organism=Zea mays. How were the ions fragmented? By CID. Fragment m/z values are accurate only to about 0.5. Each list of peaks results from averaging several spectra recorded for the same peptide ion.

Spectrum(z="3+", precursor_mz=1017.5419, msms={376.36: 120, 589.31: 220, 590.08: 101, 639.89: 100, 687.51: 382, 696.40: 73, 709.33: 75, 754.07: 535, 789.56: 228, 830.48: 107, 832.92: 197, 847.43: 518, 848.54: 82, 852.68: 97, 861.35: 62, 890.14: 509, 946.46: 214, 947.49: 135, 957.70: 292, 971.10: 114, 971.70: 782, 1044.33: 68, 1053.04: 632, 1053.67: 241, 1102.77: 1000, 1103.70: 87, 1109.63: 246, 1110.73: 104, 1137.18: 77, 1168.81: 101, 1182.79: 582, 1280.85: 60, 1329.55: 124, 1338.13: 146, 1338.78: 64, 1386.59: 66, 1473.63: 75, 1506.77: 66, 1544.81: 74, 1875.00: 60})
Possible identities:
  [TMT6plex]-K[TMT6plex]AGALYDTIDASGGYYVC[Carbamidomethyl]PVDK[TMT6plex], firm, 99%
Modifications: a TMT 6/10/11-plex tag on the N-terminus, a TMT 6/10/11-plex tag on K1, carbamidomethylation on C18 and a TMT 6/10/11-plex tag on K22
Share of listed intensity explained: 87%
Residues the ladder does not order: K1-G3, A4-D7, P19-V20
Explained peaks: 1102.77 = b17++ | 971.70 = b15++ | 1053.04 = b16++ | 1182.79 = b18++ | 754.07 = b10++ | 847.43 = y5 | 890.14 = b14++ | 687.51 = y4 or a3 | 1109.63 = y7 | 789.56 = b11++ | 589.31 = b7++ | 946.46 = y6 | 832.92 = b12++ | 1338.13 = b21++ | 947.49 = y6 isotope | 1329.55 = y9 | 376.36 = y1 | 830.48 = y13++ or y5-NH3 | 1110.73 = y7 isotope | 1168.81 = y19++ | 639.89 = b8++ | 852.68 = b13-H2O++ | 848.54 = y5 isotope | 1473.63 = y11 | 1544.81 = y12 | 696.40 = b9++ | 1386.59 = y10 | 1506.77 = b10 | 861.35 = b13++ | 1280.85 = b20++